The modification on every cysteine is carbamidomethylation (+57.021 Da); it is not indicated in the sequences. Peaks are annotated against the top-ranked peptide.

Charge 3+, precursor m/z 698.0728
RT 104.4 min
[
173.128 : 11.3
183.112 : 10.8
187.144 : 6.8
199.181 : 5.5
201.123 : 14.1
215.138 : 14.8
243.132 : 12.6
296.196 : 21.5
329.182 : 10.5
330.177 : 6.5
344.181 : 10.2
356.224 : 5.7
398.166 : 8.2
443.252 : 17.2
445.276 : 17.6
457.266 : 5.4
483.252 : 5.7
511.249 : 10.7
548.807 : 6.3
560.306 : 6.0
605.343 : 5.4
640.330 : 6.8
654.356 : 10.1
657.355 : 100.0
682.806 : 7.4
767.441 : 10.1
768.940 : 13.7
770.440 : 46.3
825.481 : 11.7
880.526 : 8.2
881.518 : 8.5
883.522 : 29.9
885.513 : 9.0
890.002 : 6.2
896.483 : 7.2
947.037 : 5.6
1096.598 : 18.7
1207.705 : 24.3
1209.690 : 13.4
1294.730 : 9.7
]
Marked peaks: y4 445.28; y5 560.31; y6 657.36; y6++ 329.18; y7 770.44; y8 883.52; y11 1207.71; y12 1294.73; y15++ 768.94; y16++ 825.48; y17++ 890.00; b2 201.12; b4 443.25; b9 885.51; b11 1096.60; b11++ 548.81; b12 1209.69; b12++ 605.34; y6-NH3 640.33; b2-H2O 183.11; b3-H2O 296.20; a2 173.13; int. TL-CO 187.14; int. TL 215.14; int. LE 243.13; int. GGKS 330.18; int. TLE 344.18; int. PDAN 398.17; int. TLEL 457.27; int. PDANL 511.25
Top candidate: VTLELGGKSPNIILPDANLK
Estimated probability: 99%
Other contenders: none found
PTMs: none
Elemental formula: C94H162N24O29
Error: +1.2 ppm
Intensity explained: 87%
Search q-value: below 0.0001
Protein: Aldehyde dehydrogenase (BATR1942_08325, A0ABM5LXD2)
Observed mass: 2091.197 Da
Residues whose order the peaks leave open: V1-T2, G6-K8, P10-N11, A17-K20

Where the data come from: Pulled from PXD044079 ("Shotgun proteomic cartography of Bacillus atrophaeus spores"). The origin of the sample is Bacillus atrophaeus ATCC 9372. The protein sample was treated with trypsin for digestion. Instrument used: Q Exactive HF.